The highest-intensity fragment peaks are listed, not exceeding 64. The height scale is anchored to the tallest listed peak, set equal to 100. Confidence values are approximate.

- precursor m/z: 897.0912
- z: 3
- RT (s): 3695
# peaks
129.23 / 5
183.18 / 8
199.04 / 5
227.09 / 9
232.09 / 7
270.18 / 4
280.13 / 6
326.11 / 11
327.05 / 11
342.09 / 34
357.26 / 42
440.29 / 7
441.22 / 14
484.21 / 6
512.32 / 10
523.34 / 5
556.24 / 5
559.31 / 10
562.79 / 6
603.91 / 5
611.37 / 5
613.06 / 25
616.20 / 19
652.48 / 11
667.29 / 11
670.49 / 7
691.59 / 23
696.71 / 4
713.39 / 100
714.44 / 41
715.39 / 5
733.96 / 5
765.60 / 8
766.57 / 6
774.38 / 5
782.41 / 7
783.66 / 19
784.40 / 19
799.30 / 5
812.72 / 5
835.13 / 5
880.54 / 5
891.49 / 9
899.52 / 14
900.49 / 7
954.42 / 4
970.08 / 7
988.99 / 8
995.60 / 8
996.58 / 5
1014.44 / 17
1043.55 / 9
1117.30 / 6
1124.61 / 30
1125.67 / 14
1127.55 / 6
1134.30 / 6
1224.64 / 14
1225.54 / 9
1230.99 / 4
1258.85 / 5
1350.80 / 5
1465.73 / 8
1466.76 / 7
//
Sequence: LGRPVEIDDEPEDPLDDAPGPTEGR (99%)
Calculated mass: 2688.2515 Da; Precursor error: +0.1 ppm; Intensity explained: 72%; Cleavages seen: 17 of 24; Precursor neutral mass: 2688.252 Da
Peak annotations:
- 713.39: y7
- 357.26: y7++
- 714.44: y7 iso1
- 1124.61: b10
- 613.06: y12++
- 616.20: y6
- 784.40: y8
- 783.66: y15++
- 1014.44: y10
- 441.22: b8++ or y9-H2O++
- 1125.67: b10 iso1
- 1224.64: y12
- 899.52: y9
- 327.05: b6++ or b3
- 667.29: b12-H2O++ or b12-NH3++
- 652.48: b6
- 559.31: y5
- 1225.54: y12 iso1
- 891.49: precursor-H2O+++
- 1465.73: b13
- 988.99: b18++
- 995.60: b9
- 765.60: b7
- 1466.76: b13 iso1
- 900.49: y9 iso1
- 670.49: y13++
- 232.09: y2
- 562.79: b10++
- 1127.55: y11
- 280.13: y5++
- 611.37: b11++
- 603.91: y12-H2O++
- 880.54: b8
- 523.34: b5
- 996.58: b9 iso1
- 1350.80: b12
- 774.38: y15-H2O++

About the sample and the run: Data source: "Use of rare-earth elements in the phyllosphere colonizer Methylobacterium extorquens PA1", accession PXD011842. Sample organism: Methylorubrum extorquens PA1. Experimental condition: strain: PA1; material: bacterial cells. The proteins were cleaved with trypsin. Data were collected with HCD fragmentation on Orbitrap Fusion. Fragment m/z values are accurate only to about 0.5.